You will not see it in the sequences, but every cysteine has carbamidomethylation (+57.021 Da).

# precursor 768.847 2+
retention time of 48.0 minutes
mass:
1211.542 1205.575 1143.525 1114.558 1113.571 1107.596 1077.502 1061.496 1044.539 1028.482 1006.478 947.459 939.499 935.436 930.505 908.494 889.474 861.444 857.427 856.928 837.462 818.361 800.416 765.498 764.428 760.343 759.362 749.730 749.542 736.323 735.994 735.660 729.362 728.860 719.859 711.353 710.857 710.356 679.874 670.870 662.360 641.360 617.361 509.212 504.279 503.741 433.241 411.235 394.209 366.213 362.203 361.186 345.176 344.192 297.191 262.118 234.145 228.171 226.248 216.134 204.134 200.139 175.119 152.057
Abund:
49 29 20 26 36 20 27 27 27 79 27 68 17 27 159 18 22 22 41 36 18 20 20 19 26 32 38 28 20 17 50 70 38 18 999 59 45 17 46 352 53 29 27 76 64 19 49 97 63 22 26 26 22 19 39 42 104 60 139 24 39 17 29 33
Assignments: 234.145 (y2 +SK), 362.203 (y3 +Q), 433.241 (y4 +A), 504.279 (y5 +A), 617.361 (y6 +I), 764.428 (y7 +F), 1028.482 (y9 +PS[+79.9663]), 228.171 (b2 +KV), 509.212 (b4 +S[+79.9663]N), 216.134 (y2-H2O), 344.192 (y3-H2O), 345.176 (y3-NH3), 930.505 (y9-H3PO4), 1044.539 (y10-H3PO4), 1211.542 (y11-H3PO4), 297.191 (b3-H3PO4), 411.235 (b4-H3PO4), 935.436 (b8-H3PO4), 1006.478 (b9-H3PO4), 503.741 (b9-H3PO4^2+), 1205.575 (b11-H3PO4), 719.859 (p-H3PO4^2+)
Potential peptides: {"KVS[+79.9663]NPS[+79.9663]FIAAQSK": 0.99}
Chemical formula: C61H103N17O25P2
Calculated monoisotopic mass: 1535.6786 Da
Bonds covered: 8 of 12
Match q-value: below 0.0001
Measured neutral mass: 1535.679 Da
Residues the ladder does not order: K1-V2, S3-N4, P5-S6, S12-K13

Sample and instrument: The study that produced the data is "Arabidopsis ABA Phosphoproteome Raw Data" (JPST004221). The specimen is from Arabidopsis thaliana. Protein cleavage by trypsin. Setup: Q Exactive, HCD.